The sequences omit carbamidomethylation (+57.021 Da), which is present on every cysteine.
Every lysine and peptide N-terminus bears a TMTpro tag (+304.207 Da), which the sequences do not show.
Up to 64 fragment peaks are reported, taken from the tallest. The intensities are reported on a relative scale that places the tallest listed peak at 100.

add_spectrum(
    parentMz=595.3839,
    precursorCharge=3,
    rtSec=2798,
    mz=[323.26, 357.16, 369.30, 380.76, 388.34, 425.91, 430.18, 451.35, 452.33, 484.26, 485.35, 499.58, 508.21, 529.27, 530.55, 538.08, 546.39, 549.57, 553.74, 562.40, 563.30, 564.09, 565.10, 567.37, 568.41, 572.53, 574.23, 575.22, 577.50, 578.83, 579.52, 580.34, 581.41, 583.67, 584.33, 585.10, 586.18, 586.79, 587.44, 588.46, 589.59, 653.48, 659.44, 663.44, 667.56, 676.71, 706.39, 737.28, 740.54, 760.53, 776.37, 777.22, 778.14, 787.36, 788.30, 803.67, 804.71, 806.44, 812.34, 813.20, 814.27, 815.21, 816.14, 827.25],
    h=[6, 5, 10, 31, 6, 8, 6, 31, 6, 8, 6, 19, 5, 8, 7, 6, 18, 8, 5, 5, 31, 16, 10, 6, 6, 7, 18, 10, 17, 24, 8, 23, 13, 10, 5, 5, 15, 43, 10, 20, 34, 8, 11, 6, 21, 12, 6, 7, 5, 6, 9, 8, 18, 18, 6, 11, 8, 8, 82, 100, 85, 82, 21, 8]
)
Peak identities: 369.30 -> b1²⁺; 451.35 -> y1; 452.33 -> y1 iso1; 499.58 -> b3²⁺; 563.30 -> b4²⁺; 588.46 -> y2; 589.59 -> p-H2O³⁺; 659.44 -> y3; 667.56 -> b6²⁺; 787.36 -> y4; 788.30 -> y4 iso1
Peptide: KIFQAHK [strong]
Error: +0.5 ppm | Intensity explained: 19% | Backbone bonds with an ion: 5 of 6 | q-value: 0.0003 | Protein's organism: Rattus norvegicus | Measured neutral mass: 1783.130 Da

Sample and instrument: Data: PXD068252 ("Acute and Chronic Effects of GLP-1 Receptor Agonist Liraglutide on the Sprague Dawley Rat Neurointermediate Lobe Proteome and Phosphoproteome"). Organism of origin: Rattus norvegicus. The sample: material: neurointermediate lobe of pituitary; strain: Sprague Dawley; fraction: 12. Digestion of the proteins employed trypsin. Acquisition: CID on Orbitrap Fusion Lumos. Fragment masses are of low resolution, good to about 0.5 m/z.